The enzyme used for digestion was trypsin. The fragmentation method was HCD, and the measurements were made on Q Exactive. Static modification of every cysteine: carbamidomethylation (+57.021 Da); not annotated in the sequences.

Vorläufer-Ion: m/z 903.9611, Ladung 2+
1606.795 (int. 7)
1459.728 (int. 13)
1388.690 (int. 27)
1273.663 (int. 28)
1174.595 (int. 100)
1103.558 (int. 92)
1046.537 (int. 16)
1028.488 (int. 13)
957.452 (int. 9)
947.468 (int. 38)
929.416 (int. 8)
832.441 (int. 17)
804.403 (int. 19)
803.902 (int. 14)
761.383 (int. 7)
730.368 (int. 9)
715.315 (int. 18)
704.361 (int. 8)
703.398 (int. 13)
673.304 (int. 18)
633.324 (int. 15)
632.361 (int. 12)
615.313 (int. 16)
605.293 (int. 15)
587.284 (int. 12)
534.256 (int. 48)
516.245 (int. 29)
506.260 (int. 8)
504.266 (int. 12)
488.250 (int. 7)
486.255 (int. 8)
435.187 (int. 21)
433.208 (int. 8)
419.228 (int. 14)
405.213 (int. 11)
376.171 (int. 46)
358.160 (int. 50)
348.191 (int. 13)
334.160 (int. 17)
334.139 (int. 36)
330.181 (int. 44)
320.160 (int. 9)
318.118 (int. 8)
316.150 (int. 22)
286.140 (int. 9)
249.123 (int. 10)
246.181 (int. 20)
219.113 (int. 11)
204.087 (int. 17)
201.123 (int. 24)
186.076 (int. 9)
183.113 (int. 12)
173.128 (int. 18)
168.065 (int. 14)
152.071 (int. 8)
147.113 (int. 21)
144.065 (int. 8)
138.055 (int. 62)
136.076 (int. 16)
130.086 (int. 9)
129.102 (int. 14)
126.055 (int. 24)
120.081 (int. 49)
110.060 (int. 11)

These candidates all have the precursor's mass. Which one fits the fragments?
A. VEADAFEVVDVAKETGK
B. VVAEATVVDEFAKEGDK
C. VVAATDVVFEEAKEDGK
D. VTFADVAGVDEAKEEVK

D: VTFADVAGVDEAKEEVK. Matched b and y ion counts: 1 for A, 1 for B, 1 for C and 23 for D.

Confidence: 99%
Identified fragments:
m/z 147.113: y1
m/z 246.181: y2
m/z 504.266: y4
m/z 632.361: y5
m/z 703.398: y6
m/z 832.441: y7
m/z 947.468: y8
m/z 1046.537: y9
m/z 1103.558: y10
m/z 1174.595: y11
m/z 1273.663: y12
m/z 1388.690: y13
m/z 1459.728: y14
m/z 730.368: y14(2+)
m/z 1606.795: y15
m/z 803.902: y15(2+)
m/z 201.123: b2
m/z 348.191: b3
m/z 419.228: b4
m/z 534.256: b5
m/z 633.324: b6
m/z 704.361: b7
m/z 761.383: b8
m/z 129.102: y1-H2O
m/z 130.086: y1-NH3
m/z 486.255: y4-H2O
m/z 183.113: b2-H2O
m/z 330.181: b3-H2O
m/z 516.245: b5-H2O
m/z 615.313: b6-H2O
m/z 173.128: a2
m/z 506.260: a5
m/z 219.113: internal-FA
m/z 249.123: internal-TF
m/z 286.140: internal-ADV
m/z 320.160: internal-TFA
m/z 334.139: internal-FAD
m/z 358.160: internal-EEV
m/z 433.208: internal-FADV
m/z 435.187: internal-TFAD
m/z 120.081: Imm-F
m/z 804.403: y15(2+)+i